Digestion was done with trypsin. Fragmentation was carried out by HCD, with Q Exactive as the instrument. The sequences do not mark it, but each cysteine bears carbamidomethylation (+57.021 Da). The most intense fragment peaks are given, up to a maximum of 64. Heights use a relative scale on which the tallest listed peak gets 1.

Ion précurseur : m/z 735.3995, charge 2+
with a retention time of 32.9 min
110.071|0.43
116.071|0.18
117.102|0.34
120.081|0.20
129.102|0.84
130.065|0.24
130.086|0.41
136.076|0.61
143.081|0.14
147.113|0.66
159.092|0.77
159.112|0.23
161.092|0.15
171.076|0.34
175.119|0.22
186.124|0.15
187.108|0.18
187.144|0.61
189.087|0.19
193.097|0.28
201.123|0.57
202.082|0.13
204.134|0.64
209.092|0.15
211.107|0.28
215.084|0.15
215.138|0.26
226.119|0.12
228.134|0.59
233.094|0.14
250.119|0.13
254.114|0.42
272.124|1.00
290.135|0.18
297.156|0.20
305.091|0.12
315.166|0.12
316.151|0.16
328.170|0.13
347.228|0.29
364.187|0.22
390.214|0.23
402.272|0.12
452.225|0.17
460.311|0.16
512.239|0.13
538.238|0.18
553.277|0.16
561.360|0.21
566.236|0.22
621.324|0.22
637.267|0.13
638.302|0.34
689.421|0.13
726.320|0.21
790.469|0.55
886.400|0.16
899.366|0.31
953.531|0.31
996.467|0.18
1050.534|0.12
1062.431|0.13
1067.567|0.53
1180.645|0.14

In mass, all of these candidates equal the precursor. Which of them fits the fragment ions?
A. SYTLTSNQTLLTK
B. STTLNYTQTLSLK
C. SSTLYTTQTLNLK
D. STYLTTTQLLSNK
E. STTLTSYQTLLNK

Choice B (STTLNYTQTLSLK). Totals of matched b and y ions: 2 for A, 11 for B, 1 for C, 2 for D and 5 for E.

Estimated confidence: fairly confident, 90%
Ion assignments:
* 129.102 = y1-H2O
* 130.086 = y1-NH3
* 136.076 = immonium Y
* 147.113 = y1
* 161.092 = a2
* 171.076 = b2-H2O
* 189.087 = b2
* 272.124 = b3-H2O
* 290.135 = b3
* 347.228 = y3
* 460.311 = y4
* 561.360 = y5
* 689.421 = y6
* 790.469 = y7
* 953.531 = y8
* 1050.534 = y9-NH3
* 1067.567 = y9
* 1180.645 = y10